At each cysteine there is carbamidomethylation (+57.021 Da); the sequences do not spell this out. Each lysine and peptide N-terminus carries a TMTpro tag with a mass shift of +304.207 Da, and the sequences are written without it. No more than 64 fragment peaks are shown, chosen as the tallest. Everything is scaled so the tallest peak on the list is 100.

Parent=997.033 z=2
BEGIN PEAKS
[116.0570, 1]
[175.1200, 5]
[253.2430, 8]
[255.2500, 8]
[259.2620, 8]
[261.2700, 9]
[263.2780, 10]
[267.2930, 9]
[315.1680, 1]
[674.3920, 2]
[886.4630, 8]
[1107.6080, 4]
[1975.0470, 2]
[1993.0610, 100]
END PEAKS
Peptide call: CILTTVDPDTGIIDR
Probability correct: 0.60
Other contenders: another sequence or form - 0.40
Neutral mass: 1992.051 Da
Marked peaks: 175.1200 y1; 674.3920 y6; 886.4630 y8; 1107.6080 b7; 1993.0610 prec

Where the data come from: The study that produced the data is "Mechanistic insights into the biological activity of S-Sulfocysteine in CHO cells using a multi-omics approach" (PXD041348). This sample is of Cricetulus griseus origin. The sample: run type: fraction series; strain: CHO-K1 GS; material: cells; extract: tryptic peptides, high pH reversed-phase fraction; fraction: fraction 2. Cleavage enzyme: trypsin. Instrument for these spectra: timsTOF Pro.